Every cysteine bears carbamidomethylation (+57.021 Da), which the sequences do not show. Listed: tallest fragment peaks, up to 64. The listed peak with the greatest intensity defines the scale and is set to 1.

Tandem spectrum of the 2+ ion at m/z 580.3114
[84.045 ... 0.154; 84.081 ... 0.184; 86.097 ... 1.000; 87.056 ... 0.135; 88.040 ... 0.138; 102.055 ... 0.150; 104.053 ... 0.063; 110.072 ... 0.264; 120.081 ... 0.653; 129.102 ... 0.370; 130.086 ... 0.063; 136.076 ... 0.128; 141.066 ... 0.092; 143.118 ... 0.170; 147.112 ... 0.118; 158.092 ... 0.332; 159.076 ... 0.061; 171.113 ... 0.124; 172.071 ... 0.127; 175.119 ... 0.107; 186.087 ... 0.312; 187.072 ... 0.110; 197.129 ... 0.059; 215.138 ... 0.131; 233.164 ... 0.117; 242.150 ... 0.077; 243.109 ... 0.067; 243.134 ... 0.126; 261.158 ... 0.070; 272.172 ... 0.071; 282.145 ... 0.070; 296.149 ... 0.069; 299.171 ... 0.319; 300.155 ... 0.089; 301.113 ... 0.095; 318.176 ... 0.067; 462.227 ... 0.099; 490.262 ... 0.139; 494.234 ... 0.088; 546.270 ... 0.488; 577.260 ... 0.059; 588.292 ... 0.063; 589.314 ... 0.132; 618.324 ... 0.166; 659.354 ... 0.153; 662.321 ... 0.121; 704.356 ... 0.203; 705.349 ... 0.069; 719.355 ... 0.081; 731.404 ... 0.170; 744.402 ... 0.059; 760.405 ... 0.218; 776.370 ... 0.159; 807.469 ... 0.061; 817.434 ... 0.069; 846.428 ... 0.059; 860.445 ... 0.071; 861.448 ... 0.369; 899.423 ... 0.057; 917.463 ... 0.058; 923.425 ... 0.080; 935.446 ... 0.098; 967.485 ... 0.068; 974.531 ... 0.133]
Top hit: NALTTLPMGGGK
Estimated confidence: firm
Elemental formula: C49H86N14O16S
From protein: NADP-specific glutamate dehydrogenase (gdhA, P00370)
Location: 117-128
Taxon: Escherichia coli
Precursor neutral mass: 1158.608 Da
Order not shown by the fragments: N1-A2, P7-M8
Fragment annotation: 86.097 = immonium L/I, 546.270 = y6+, 129.102 = y1-H2O+, 861.448 = y9+, 158.092 = a2+, 299.171 = b3+, 186.087 = b2+, 760.405 = y8+, 84.081 = immonium K-NH3, 659.354 = y7+, 87.056 = a1+, 974.531 = y10+, 172.071 = internal-GGG, 147.112 = y1+, 261.158 = y3+, 282.145 = b3-NH3+, 318.176 = y4+, 104.053 = immonium M, 130.086 = y1-NH3+
Another precursor seems to contribute: LHGGEPANFLDVGGGATK, 3+, precursor 580.63. Ions: 490.262 = y6+, 494.234 = b5+, 662.321 = b7+, 704.356 = y8+, 776.370 = b8+

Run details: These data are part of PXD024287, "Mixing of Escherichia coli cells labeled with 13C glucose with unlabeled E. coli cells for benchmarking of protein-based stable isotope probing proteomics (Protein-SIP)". The specimen is from Escherichia coli. Proteins were digested with trypsin. Acquired on Q Exactive Plus with HCD.